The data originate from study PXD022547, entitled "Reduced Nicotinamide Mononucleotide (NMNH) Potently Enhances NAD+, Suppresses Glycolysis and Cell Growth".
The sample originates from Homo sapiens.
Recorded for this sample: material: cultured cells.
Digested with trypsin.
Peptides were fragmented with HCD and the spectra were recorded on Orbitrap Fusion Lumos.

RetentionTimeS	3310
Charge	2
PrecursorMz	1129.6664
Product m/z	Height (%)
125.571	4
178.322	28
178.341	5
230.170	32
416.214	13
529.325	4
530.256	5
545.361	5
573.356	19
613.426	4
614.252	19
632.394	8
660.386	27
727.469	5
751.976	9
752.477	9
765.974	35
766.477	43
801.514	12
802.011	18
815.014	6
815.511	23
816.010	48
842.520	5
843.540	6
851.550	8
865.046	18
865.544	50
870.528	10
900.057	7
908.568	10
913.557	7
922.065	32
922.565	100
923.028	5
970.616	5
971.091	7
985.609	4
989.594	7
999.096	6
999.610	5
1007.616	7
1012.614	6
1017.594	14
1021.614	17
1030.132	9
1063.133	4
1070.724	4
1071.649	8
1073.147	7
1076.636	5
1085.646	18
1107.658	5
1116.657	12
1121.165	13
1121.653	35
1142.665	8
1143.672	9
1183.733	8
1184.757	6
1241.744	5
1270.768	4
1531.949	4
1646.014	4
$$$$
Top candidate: NTK[TMT6plex]SPLFVGK[TMT6plex]VVNPTQA (near certain, 99%)
PTMs: a TMT 6/10/11-plex tag on K3 and a TMT 6/10/11-plex tag on K10 | Error: -0.8 ppm | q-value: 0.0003 | Source protein: Alpha-1-antiproteinase (SERPINA1, P34955) | Position in protein: 400-416 | Neutral mass: 2257.318 Da
Peak assignments: 416.214: y(4), 530.256: y(5), 1085.646: y(8), 1142.665: y(9), 1241.744: y(10), 573.356: b(3), 660.386: b(4), 870.528: b(6), 1017.594: b(7), 1116.657: b(8), 765.974: b(10)^2+, 815.511: b(11)^2+, 865.046: b(12)^2+, 922.065: b(13)^2+, 913.557: b(13)-17^2+, 1012.614: b(15)-17^2+, 1076.636: b(16)-17^2+, 545.361: a(3), 632.394: a(4), 989.594: a(7), 1121.165: prec-17^2+, 613.426: int(VGK[TMT6plex]V), 230.170: whole tag, 766.477: b(10)^2+ isotope, 1143.672: y(9) isotope